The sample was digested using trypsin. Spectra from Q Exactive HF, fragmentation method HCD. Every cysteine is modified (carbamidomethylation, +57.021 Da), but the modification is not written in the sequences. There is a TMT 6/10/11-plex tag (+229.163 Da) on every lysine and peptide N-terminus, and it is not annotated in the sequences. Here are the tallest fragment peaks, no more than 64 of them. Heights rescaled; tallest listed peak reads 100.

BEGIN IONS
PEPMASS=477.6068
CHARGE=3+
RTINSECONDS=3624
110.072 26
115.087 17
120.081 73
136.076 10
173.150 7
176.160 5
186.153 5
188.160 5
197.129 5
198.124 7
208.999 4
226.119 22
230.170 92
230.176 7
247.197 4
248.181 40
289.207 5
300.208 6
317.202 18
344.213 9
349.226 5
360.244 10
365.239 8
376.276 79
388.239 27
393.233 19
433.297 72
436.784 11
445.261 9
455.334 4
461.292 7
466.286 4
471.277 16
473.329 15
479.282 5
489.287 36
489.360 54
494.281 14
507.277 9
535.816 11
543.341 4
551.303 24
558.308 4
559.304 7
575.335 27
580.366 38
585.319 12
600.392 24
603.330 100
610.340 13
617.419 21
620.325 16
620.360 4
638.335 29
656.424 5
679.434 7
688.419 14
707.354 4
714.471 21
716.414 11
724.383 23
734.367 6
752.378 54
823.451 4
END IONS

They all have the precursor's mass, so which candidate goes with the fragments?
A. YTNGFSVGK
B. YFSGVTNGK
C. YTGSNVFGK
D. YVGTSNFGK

C

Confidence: 99%
Ion assignments:
imm F 120.081
imm Y 136.076
cleaved tag 230.170
a1 365.239
y1 376.276
b1 393.233
y2 433.297
a2 466.286
b2 494.281
b3 551.303
y3 580.366
a4 610.340
b4-H2O 620.325
b4 638.335
y4 679.434
a5 724.383
b5-H2O 734.367
b5 752.378